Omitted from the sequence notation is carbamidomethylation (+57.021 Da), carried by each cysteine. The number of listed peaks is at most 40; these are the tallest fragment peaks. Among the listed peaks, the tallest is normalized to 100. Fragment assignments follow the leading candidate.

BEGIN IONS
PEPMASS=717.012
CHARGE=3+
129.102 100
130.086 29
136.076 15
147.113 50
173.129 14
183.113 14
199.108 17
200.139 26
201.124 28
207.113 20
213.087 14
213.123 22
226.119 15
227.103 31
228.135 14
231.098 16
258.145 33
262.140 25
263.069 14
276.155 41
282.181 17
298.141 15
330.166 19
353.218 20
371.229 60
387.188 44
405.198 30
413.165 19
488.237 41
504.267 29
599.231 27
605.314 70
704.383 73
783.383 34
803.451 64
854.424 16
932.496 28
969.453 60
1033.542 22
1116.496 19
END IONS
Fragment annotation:
- 147.11: y1 +K
- 276.16: y2 +E
- 405.20: y3 +E
- 504.27: y4 +V
- 605.31: y5 +T
- 704.38: y6 +V
- 803.45: y7 +V
- 932.50: y8 +E
- 1033.54: y9 +T
- 371.23: b3 +KLE
- 783.38: b7
- 854.42: b8 +A
- 969.45: b9 +D
- 1116.50: b10 +M[Oxidation]
- 129.10: y1-H2O
- 130.09: y1-NH3
- 258.15: y2-H2O
- 387.19: y3-H2O
- 353.22: b3-H2O
- 173.13: int(VT-CO)
- 183.11: int(VT-H2O)
- 199.11: int(EP-CO)
- 201.12: int(VT)
- 213.09: int(TE-H2O)
- 227.10: int(EP)
- 231.10: int(TE)
- 263.07: int(DM[Oxidation])
- 298.14: int(PEA)
- 330.17: int(TEV)
- 413.17: int(PEAD)
- 599.23: int(PEADAD)
Interpretation: KLEPEADADM[Oxidation]TEVVTVEEK - 0.99
Modifications: oxidation on M10
Monoisotopic mass: 2148.0144 Da
Cleavages seen: 13 of 18
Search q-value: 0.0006
Measured neutral mass: 2148.014 Da

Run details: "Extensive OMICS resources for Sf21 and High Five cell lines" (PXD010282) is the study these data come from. Species in the dataset: Spodoptera frugiperda and Trichoplusia ni. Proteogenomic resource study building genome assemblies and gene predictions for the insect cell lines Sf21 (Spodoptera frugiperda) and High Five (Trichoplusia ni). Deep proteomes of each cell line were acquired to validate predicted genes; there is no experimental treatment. Conditions of this sample: strain: Sf21; material: cells; extract: tryptic peptides, high pH reversed-phase prefractionated; method: MaxQuant Andromeda peak list, HCD FTMS. Digest: trypsin. The peak lists were processed by MaxQuant, which moves fragments of known charge to their 1+ m/z.